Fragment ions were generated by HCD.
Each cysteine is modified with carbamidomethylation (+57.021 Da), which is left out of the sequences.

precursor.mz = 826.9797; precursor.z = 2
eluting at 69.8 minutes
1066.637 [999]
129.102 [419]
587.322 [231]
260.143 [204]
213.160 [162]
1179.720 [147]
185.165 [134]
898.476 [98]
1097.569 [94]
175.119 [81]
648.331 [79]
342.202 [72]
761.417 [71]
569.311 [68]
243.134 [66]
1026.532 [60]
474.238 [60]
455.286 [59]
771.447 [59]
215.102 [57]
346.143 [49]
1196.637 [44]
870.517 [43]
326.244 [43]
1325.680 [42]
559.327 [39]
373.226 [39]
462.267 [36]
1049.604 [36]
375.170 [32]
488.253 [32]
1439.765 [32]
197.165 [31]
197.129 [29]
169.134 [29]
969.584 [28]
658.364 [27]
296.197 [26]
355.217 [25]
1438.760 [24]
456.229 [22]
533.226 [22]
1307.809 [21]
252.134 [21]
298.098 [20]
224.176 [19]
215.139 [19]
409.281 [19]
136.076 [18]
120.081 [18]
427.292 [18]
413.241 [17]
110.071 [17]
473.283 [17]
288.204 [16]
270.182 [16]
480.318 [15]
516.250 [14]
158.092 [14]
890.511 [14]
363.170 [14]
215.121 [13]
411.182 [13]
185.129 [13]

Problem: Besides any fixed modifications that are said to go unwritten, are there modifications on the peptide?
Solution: Negative.

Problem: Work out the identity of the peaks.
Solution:
- 1066.64: b10
- 587.32: b5
- 260.14: internal MK
- 213.16: internal VL
- 1179.72: y11
- 185.17: internal VL-CO
- 175.12: y1
- 569.31: b5-H2O
- 474.24: b4
- 771.45: y7
- 215.10: b2
- 346.14: b3
- 870.52: y8
- 559.33: a5
- 373.23: internal MKL
- 1049.60: b10-NH3
- 375.17: internal DMK
- 488.25: internal DMKL
- 197.13: internal PV
- 169.13: internal PV-CO
- 969.58: y9
- 658.36: y6
- 296.20: internal PVV
- 456.23: b4-H2O
- 1307.81: y12
- 409.28: internal LPVV
- 473.28: y4
- 288.20: y2
- 480.32: internal PVVLA
- 158.09: y1-NH3
- 185.13: internal LA

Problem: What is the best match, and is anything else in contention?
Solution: VDMKLPVVLANGQIR
Posterior probability: 99%
Other possibilities: none in contention

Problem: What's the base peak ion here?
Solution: The peak at m/z 1066.637 is the ion b10, which here means the first 10 residues (VDMKLPVVLA), charge 1+.

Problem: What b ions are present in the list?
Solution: b2, b3, b4, b5 and b10.

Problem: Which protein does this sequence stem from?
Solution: IgGFc-binding protein (FCGBP, Q9Y6R7), residues 1334 to 1348.

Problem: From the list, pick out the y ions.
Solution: y1, y2, y4, y6, y7, y8, y9, y11 and y12.